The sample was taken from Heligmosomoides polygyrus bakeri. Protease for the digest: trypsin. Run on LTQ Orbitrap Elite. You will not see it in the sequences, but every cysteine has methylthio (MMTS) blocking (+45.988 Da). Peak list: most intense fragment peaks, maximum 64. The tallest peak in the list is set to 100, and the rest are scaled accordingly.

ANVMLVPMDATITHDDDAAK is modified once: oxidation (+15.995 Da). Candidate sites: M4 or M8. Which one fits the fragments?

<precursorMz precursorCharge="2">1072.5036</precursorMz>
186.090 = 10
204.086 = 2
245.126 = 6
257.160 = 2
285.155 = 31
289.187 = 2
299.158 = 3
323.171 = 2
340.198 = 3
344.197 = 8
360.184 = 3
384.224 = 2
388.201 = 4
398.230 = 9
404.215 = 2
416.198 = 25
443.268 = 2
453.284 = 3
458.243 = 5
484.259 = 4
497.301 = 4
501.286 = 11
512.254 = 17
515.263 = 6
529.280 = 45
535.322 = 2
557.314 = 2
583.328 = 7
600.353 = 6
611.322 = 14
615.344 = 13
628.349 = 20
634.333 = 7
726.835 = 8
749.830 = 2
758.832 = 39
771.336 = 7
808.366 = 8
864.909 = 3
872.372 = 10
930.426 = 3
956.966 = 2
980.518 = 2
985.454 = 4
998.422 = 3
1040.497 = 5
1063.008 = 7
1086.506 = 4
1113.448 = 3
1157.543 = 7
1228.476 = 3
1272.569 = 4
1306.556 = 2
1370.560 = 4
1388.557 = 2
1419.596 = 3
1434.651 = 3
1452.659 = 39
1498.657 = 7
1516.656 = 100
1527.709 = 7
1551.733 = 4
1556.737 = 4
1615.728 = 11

b5 at 529.280, y14^2 at 758.832 and y14 at 1516.656: consistent with M8, not with M4. The modification sits at M8, so the peptide is ANVMLVPM(ox)DATITHDDDAAK.

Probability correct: 99%
Ions assigned: b2 186.09; a3 257.16; b3 285.16; y3 289.19; a4 388.20; y4 404.22; b4 416.20; int VMLV 443.27; int NVML 458.24; a5 501.29; b5-NH3 512.25; b5 529.28; a6 600.35; b6-NH3 611.32; b6 628.35; y14-CH4SO^2 726.84; y14-H2O^2 749.83; y14^2 758.83; y15^2 808.37; y16^2 864.91; y8 872.37; y17^2 930.43; y9 985.45; b10-H2O 1040.50; y10 1086.51; y11 1157.54; y12 1272.57; y13 1419.60; y14-CH4SO 1452.66; y14-H2O 1498.66; y14 1516.66; y15-CH4SO 1551.73; y15 1615.73